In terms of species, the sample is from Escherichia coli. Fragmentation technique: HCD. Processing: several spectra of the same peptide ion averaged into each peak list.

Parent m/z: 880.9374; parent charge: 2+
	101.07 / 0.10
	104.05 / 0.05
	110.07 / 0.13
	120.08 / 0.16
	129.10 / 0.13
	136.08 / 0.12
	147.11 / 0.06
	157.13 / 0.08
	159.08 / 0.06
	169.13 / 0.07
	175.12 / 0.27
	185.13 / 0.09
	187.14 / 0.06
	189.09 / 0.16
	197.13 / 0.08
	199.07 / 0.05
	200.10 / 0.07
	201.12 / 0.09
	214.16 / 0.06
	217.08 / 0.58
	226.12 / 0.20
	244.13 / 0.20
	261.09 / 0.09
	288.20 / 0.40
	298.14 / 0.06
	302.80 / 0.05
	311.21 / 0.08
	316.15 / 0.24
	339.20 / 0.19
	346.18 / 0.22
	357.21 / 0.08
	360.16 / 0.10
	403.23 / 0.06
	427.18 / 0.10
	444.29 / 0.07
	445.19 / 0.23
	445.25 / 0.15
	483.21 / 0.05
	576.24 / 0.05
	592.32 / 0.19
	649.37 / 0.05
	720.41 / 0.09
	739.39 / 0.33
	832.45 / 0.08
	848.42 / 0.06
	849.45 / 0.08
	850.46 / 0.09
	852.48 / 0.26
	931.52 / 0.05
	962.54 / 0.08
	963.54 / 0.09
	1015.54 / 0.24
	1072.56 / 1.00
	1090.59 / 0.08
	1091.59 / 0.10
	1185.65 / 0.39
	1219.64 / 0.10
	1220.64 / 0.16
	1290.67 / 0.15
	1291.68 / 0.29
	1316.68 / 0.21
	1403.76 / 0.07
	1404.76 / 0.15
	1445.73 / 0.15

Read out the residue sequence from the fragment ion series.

At charge 2+, a precursor m/z of 880.9374 gives a neutral mass of 1759.860 Da.

y ladder as read from the C-terminus, with water plus a proton (19.018) as the base:
y1 175.12: +156.10 = R
y3 346.18: +171.06 = possibly G + N (order not shown)
y4 445.25: +99.07 = V
y5 592.32: +147.07 = F
y6 739.39: +147.07 = F
y7 852.48: +113.09 = L/I
y8 1015.54: +163.06 = Y
y9 1072.56: +57.02 = G
y10 1185.65: +113.09 = L/I
y11 1316.68: +131.03 = M
y12 1445.73: +129.05 = E
Intact peptide (MH+) less the final y ion: 315.14 = possibly E + W (order not shown)

b ladder (N-terminus first), start = proton (1.007):
b2 217.08: +216.07 = possibly D + T, or E + S (order not shown)
b3 316.15: +99.07 = V
b4 445.19: +129.04 = E
b5 576.24: +131.05 = M

Combined: [216.07]VEMLGYLFFV[171.06]R. These steps give only the mass of each gap. Any L could be I.

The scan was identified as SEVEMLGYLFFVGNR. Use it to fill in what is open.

216.07 Da is SE, whose residues add up to 216.075.
171.06 Da is GN, whose residues add up to 171.064.
The peptide's calculated mass is 1759.860 Da.

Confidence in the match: 99%
What each peak is:
  175.12 y1
  346.18 y3
  445.25 y4
  592.32 y5
  739.39 y6
  852.48 y7
  1015.54 y8
  1072.56 y9
  1185.65 y10
  1316.68 y11
  1445.73 y12
  217.08 b2
  316.15 b3
  445.19 b4
  576.24 b5
  199.07 b2-H2O
  298.14 b3-H2O
  427.18 b4-H2O
  189.09 a2
  261.09 EM internal
  360.16 VEM internal
  104.05 immonium M
  120.08 immonium F
  136.08 immonium Y